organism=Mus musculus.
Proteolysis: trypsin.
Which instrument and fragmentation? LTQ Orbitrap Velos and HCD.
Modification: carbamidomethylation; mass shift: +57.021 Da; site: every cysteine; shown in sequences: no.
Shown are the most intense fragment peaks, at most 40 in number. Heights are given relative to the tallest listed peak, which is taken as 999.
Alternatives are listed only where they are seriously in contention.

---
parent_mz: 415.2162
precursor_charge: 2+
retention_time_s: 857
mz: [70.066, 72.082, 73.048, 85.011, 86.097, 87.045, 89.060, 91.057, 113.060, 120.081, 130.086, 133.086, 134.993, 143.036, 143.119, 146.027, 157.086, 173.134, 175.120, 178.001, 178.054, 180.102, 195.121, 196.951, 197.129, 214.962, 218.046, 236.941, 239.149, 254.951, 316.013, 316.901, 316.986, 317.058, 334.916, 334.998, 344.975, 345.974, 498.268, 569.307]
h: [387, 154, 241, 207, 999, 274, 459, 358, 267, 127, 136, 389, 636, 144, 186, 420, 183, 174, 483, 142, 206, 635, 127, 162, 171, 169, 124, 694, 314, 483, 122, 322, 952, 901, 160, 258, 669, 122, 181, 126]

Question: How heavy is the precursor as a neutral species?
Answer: 828.418 Da. Working: subtract the proton mass 1.00728 from the m/z, then multiply by 2.

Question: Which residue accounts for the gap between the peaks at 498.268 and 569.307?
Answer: Gap: 71.039 | Match: alanine (A) | Residue mass: 71.037

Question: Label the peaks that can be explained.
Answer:
* 70.066 = imm P
* 86.097 = imm L/I
* 175.120 = y(1)
* 197.129 = b(2)-CH4SO
* 498.268 = y(4)
* 569.307 = y(5)

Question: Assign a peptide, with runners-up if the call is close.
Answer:
1. IM[Oxidation]APPER, 95%

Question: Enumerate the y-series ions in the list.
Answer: y1, y4 and y5.

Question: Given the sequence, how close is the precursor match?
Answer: The calculated m/z is 415.2155, so the error is +1.8 ppm.

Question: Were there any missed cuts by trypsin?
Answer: No site was missed.

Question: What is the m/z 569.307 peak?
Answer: At m/z 569.307 the ion is y(5), which denotes the last 5 residues (APPER), charge 1+.